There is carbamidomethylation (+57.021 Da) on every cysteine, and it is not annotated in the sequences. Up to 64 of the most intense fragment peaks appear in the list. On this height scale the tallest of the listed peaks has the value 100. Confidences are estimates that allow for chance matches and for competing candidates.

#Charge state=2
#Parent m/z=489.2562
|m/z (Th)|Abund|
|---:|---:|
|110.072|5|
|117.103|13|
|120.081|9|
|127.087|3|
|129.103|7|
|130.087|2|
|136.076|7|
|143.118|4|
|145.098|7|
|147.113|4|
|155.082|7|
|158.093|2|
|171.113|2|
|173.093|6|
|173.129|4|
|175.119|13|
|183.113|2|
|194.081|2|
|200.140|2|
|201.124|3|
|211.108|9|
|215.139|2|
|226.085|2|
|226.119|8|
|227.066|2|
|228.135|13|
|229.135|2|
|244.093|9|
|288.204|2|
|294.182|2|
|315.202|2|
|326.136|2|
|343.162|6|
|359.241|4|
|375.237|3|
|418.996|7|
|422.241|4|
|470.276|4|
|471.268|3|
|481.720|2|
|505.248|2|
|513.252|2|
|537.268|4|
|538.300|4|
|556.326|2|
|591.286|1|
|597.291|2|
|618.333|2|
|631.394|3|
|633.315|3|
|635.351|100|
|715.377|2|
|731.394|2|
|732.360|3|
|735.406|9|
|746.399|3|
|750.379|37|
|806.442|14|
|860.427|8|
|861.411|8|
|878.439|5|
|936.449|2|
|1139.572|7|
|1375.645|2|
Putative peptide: VQDPYSLR
Reliability: 99%
Formula: C43H68N12O14; Calculated monoisotopic mass: 976.4978 Da; Precursor mass error: +0.1 ppm; Intensity explained: 57%; Backbone bonds with an ion: 7 of 7; Neutral mass: 976.498 Da
Annotation: Y immonium at 136.076, y1-NH3 at 158.093, internal-SL-CO at 173.129, y1 at 175.119, internal-SL-H2O at 183.113, a2 at 200.140, internal-SL at 201.124, b2-NH3 at 211.108, b2 at 228.135, internal-QD at 244.093, y2 at 288.204, b3-NH3 at 326.136, b3 at 343.162, y3 at 375.237, y4 at 538.300, y5 at 635.351, y6 at 750.379, y7-H2O at 860.427, y7-NH3 at 861.411, y7 at 878.439

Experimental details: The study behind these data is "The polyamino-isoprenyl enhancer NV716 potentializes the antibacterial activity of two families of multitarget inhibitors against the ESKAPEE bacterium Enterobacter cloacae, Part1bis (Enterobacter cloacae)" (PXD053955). The sample derives from Enterobacter cloacae. Experimental condition: strain: ATCC 23355; material: cell lysate; extract: streptavidin enrichment of click-labelled proteins. The proteins were cleaved with trypsin. Instrument for these spectra: Q Exactive Plus. These are deconvoluted peaks, so an ion of higher charge, the precursor included, can appear at its 1+ m/z.